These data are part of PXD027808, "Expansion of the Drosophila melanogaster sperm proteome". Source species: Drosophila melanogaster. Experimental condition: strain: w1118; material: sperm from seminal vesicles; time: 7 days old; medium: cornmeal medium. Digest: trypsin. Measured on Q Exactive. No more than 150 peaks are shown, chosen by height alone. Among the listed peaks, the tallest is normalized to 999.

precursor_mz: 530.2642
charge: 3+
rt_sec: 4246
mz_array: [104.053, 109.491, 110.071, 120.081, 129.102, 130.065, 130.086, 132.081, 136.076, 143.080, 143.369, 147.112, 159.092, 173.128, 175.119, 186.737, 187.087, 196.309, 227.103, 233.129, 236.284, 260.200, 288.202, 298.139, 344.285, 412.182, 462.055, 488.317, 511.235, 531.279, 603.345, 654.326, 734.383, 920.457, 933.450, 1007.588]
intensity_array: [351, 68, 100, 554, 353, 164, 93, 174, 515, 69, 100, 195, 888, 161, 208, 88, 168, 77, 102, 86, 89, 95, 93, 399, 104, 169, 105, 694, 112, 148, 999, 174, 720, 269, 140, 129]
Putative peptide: VPEANSAWMDTVIR
ID confidence: probable, 90%
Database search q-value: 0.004 | Stretches of unproven order: V1-A7, T11-V12
Annotation:
104.05	immonium M
159.09	immonium W
175.12	y1+
227.10	int. PE
288.20	y2+
298.14	int. PEA
412.18	int. PEAN
488.32	y4+
603.35	y5+
734.38	y6+
920.46	y7+